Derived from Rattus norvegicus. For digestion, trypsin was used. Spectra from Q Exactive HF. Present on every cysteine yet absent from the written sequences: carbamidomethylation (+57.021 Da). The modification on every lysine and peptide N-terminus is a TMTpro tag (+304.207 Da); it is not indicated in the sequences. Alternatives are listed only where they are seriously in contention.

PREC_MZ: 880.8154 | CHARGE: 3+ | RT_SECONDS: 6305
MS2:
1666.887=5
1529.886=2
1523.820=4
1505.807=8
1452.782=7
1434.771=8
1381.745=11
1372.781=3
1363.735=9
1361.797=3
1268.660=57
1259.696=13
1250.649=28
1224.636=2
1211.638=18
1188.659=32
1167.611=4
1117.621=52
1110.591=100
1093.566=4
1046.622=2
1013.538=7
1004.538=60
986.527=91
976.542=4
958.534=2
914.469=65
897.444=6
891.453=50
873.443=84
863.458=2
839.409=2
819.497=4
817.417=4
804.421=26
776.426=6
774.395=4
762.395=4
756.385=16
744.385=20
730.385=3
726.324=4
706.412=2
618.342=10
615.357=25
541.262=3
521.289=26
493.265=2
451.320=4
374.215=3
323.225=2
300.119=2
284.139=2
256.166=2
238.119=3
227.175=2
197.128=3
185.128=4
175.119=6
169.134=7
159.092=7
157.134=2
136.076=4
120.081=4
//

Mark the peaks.
157.13 LA-CO internal
159.09 W immonium
169.13 PV-CO internal
175.12 y1
185.13 LA internal
197.13 PV internal
227.18 LL internal
256.17 LAA internal
284.14 PW internal
300.12 PSD internal
374.22 y3
521.29 b2
541.26 PSDLQ internal
615.36 y5
618.34 b3
730.39 y6
776.43 a4
804.42 b4
817.42 y7
863.46 a5
873.44 b5-H2O
891.45 b5
897.44 y8-NH3
914.47 y8
976.54 a6
986.53 b6-H2O
1004.54 b6
1013.54 y9
1093.57 y10-NH3
1110.59 y10
1117.62 b7
1188.66 b8
1211.64 y11
1250.65 y12-H2O
1259.70 b9
1268.66 y12
1363.74 y13-H2O
1372.78 b10
1381.75 y13
1434.77 y14-H2O
1452.78 y14
1505.81 y15-H2O
1523.82 y15

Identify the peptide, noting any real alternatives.
TDPWSLLAALGTPVPSDLQAQR
Probability correct: 99%

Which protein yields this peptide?
SKI2 subunit of superkiller complex (Skic2, A0ABK0KVJ4), residues 85 to 106; it is shared, with other genes numbering 1.

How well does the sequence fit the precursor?
m/z (calc) = 880.8154; error = 0.0 ppm.

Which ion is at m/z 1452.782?
Assignment for m/z 1452.782: y14, i.e. the last 14 residues (ALGTPVPSDLQAQR), charge 1+.

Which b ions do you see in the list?
b2, b3, b4, b5, b6, b7, b8, b9 and b10.